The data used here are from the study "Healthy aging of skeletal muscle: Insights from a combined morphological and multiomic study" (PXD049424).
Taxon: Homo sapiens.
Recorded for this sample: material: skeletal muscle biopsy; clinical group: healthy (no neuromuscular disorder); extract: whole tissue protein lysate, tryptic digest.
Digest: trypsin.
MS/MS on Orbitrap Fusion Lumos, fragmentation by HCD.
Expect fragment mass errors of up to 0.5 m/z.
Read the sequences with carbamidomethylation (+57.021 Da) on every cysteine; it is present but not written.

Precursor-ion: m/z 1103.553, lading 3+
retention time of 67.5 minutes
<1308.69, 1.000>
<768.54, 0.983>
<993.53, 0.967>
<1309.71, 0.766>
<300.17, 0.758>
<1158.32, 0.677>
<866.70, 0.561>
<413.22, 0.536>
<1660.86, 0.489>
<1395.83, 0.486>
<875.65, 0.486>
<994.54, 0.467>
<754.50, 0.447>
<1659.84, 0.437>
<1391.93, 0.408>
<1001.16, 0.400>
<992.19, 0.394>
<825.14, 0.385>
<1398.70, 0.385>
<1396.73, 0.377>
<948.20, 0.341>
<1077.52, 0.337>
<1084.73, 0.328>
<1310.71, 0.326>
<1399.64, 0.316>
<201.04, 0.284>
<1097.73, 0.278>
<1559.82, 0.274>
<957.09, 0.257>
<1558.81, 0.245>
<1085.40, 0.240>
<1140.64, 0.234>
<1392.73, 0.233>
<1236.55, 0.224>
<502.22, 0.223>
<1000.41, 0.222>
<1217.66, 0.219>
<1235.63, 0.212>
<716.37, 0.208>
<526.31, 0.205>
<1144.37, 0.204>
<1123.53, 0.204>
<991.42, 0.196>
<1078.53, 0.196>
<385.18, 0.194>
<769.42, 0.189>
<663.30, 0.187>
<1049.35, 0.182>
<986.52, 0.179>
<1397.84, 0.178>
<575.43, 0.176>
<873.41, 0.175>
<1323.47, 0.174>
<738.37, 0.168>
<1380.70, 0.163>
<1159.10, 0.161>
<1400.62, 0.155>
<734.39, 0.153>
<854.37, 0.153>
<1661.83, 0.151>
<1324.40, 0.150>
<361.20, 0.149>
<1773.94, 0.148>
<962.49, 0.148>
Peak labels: -
Peptide: no reliable match